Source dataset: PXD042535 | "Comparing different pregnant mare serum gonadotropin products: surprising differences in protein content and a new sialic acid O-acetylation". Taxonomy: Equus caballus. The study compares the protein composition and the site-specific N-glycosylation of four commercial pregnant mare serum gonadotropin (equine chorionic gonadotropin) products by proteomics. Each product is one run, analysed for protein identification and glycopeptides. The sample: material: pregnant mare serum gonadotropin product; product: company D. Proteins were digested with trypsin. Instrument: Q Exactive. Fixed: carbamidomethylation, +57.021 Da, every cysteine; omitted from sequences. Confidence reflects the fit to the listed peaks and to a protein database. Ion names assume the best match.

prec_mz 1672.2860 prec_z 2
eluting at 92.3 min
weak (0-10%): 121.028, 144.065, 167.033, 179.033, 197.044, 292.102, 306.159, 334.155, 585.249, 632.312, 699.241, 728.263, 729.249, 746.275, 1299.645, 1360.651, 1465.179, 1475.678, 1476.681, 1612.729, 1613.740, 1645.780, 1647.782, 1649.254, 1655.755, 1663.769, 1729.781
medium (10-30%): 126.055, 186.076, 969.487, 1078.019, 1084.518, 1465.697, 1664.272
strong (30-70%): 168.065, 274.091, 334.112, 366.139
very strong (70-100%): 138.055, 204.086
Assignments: y5 at 632.312; b6-H2O at 728.263; b6-NH3 at 729.249; b6 at 746.275; y8 at 969.487; y9 at 1084.518; y23 2+ at 1299.645; y11 at 1360.651; y12 at 1475.678; y12 13C at 1476.681; y14 at 1645.780; precursor-NH3 2+ at 1663.769; precursor-NH3 2+ 13C at 1664.272
What it could be: {"QLNCDDPETEQAALLAVDYIN(+0.98)SHIHQGYK": "very likely, 90%"}
Mods: deamidation on N21; Molecular formula: C144H219N39O51S; Explained intensity: 14%